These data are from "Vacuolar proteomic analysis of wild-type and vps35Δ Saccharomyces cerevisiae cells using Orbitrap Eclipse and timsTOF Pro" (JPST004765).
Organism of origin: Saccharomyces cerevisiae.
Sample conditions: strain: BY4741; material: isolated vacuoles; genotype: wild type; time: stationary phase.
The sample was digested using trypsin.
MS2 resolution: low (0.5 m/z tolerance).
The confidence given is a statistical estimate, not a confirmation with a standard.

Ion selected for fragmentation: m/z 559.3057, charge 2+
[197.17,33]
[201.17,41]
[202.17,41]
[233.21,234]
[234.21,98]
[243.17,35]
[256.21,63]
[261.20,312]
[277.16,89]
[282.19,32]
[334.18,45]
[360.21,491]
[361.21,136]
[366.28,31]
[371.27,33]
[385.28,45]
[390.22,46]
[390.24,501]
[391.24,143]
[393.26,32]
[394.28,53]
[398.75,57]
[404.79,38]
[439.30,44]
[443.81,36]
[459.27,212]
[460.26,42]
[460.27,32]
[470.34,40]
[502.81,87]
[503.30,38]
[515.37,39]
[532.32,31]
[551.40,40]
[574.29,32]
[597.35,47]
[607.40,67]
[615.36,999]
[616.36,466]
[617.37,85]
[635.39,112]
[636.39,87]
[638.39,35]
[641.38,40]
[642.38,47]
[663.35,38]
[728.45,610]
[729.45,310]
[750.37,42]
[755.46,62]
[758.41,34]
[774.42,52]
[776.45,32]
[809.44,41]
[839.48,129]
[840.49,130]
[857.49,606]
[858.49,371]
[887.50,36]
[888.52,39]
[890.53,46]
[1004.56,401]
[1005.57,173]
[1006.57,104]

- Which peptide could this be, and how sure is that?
  IVLEC(+57.02)NKNK (prob. 0.95)

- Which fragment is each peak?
  243.17  y2-H2O
261.20  y2
371.27  y3-H2O
502.81  y8 2+
503.30  y4
597.35  b5-H2O
615.36  b5
616.36  b5 M+1
663.35  y5
774.42  y6-H2O
839.48  b7-H2O
840.49  b7-NH3
857.49  b7
858.49  b7 M+1
887.50  y7-H2O
888.52  y7-NH3
1004.56  y8
1005.57  y8 M+1

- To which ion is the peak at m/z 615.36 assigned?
  What appears at m/z 615.36 is b5, namely the first 5 residues (IVLEC), charge 1+.

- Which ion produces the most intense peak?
  m/z 615.36 = b5; the first 5 residues (IVLEC), charge 1+.

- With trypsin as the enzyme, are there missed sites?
  1 missed, following K7.

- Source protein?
  2',3'-cyclic-nucleotide 3'-phosphodiesterase (CPD1, P53314), residues 106 to 114.